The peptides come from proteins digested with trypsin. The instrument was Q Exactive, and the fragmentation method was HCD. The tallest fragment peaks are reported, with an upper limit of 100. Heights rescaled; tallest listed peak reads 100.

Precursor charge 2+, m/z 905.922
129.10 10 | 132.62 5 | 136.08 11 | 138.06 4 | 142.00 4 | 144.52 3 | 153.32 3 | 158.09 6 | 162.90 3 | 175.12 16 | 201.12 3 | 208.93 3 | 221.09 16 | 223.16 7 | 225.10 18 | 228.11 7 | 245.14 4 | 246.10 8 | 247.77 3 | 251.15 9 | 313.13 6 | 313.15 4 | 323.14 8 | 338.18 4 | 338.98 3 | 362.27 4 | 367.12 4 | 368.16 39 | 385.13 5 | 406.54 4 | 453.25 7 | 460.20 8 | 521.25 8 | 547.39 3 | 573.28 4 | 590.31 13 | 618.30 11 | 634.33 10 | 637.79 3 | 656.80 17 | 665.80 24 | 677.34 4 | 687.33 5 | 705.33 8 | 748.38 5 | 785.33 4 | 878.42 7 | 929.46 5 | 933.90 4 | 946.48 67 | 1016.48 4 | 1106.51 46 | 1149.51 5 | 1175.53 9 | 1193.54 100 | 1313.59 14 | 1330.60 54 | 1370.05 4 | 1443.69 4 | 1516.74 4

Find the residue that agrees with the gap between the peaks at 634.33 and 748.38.
For a gap of 114.05, the match is asparagine (N), with residue mass 114.04.

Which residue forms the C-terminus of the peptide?
Arginine, i.e. R.

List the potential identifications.
YGFIHSC(+57.02)PTNLGTGMR, secure

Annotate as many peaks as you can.
y11 = 1193.54; y9 = 946.48; y12 = 1330.60; y10 = 1106.51; b3 = 368.16; y12++ = 665.80; internal HS = 225.10; y12-H2O++ = 656.80; y1 = 175.12; b2 = 221.09; y12-NH3 = 1313.59; a5 = 590.31; immonium Y = 136.08; b5 = 618.30; y6 = 634.33; y11-H2O = 1175.53; internal IH = 251.15; y5 = 521.25; b6 = 705.33; internal IH-CO = 223.16; y1-NH3 = 158.09; internal HSC(+57.02) = 385.13; y7 = 748.38; y9-NH3 = 929.46; b6-H2O = 687.33; y13 = 1443.69; internal IHS = 338.18; a6 = 677.34; internal HSC(+57.02)-H2O = 367.12; internal PTN = 313.15

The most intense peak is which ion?
The peak at m/z 1193.54 is y11: the last 11 residues (SCPTNLGTGMR), charge 1+.

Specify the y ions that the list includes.
y1, y5, y6, y7, y9, y10, y11, y12 and y13.

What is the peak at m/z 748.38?
The peak at m/z 748.38 comes from y7, that is, the last 7 residues (NLGTGMR), charge 1+.

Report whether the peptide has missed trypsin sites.
Count: 0.